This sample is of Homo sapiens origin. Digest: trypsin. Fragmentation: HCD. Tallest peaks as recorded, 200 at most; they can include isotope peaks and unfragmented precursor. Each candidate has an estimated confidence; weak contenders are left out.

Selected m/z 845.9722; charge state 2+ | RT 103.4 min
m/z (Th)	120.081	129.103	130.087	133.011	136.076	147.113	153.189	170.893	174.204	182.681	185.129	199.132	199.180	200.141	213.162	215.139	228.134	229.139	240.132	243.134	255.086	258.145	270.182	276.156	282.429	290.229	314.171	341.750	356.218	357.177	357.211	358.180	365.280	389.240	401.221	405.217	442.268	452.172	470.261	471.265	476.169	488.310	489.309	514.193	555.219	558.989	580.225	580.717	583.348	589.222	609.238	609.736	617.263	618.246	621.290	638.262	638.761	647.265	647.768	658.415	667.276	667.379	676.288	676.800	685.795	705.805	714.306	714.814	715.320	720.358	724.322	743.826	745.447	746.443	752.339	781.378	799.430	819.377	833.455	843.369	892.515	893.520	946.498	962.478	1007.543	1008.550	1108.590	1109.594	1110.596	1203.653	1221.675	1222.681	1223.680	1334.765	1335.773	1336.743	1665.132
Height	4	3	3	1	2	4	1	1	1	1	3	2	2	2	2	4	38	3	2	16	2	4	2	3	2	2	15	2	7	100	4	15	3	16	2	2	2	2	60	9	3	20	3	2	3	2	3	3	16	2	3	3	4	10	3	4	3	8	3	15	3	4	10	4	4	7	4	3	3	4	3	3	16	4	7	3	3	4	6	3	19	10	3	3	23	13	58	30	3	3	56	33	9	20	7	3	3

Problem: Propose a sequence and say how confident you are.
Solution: {"(+43.01)-ALEIITDFSGIVLEK": "99%"}

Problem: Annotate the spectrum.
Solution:
m/z 147.113: y1 +K
m/z 276.156: y2 +E
m/z 389.240: y3 +L
m/z 488.310: y4 +V
m/z 658.415: y6 +GI
m/z 745.447: y7 +S
m/z 892.515: y8 +F
m/z 1007.543: y9 +D
m/z 1108.590: y10 +T
m/z 1221.675: y11 +I
m/z 1334.765: y12 +I
m/z 228.134: b2 +(+43.01)-AL
m/z 357.177: b3 +E
m/z 470.261: b4 +I
m/z 583.348: b5 +I
m/z 946.498: b8 +TDF
m/z 129.103: y1-18
m/z 130.087: y1-17
m/z 258.145: y2-18
m/z 200.141: a2
m/z 442.268: a4
m/z 213.162: IV internal
m/z 215.139: IT internal
m/z 243.134: LE internal
m/z 270.182: GIV internal
m/z 356.218: LEI internal
m/z 357.211: SGIV internal
m/z 405.217: FSGI internal
m/z 120.081: immonium F
m/z 229.139: b2 M+1
m/z 358.180: b3 M+1
m/z 471.265: b4 M+1
m/z 489.309: y4 M+1
m/z 746.443: y7 M+1
m/z 893.520: y8 M+1
m/z 1008.550: y9 M+1
m/z 1109.594: y10 M+1
m/z 1110.596: y10 M+2
m/z 1222.681: y11 M+1
m/z 1223.680: y11 M+2
m/z 1335.773: y12 M+1

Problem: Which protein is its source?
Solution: General transcription factor 3C polypeptide 3 (GTF3C3, Q9Y5Q9), residues 345 to 359.